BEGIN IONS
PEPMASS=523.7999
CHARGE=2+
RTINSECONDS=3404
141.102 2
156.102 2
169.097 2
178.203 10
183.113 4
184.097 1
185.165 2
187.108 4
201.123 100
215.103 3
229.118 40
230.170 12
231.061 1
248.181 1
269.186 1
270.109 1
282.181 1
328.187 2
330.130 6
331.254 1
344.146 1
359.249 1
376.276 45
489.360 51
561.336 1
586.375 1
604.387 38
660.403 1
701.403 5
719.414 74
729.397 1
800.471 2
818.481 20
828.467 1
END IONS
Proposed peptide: DLVDDLK[TMT6plex]
Assignment confidence: 99%
Modifications: a TMT 6/10/11-plex tag on K7 | Elemental formula: C43[13C]4H80N9[15N]O16 | Error: -0.6 ppm | Backbone bonds with an ion: 5 of 6 | Taxon: Mus musculus | Neutral mass: 1045.585 Da
Ions assigned: 187.108 int. VD-CO; 201.123 a2; 215.103 int. VD; 229.118 b2; 230.170 tag ion; 231.061 int. DD; 328.187 b3; 330.130 int. VDD; 344.146 int. DDL; 359.249 y1-NH3; 376.276 y1; 489.360 y2; 586.375 y3-H2O; 604.387 y3; 701.403 y4-H2O; 719.414 y4; 800.471 y5-H2O; 818.481 y5

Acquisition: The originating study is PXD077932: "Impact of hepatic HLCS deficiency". The sample was taken from Mus musculus. Sample details: run type: fraction series; material: liver; genotype: Hlcs floxed; time: 24 h fasted; tmt mix: eGFP-injected control and iCre-injected Hlcs liver knockout; fraction: 7. The protease used was trypsin. Recorded with HCD fragmentation (instrument: Orbitrap Fusion Lumos).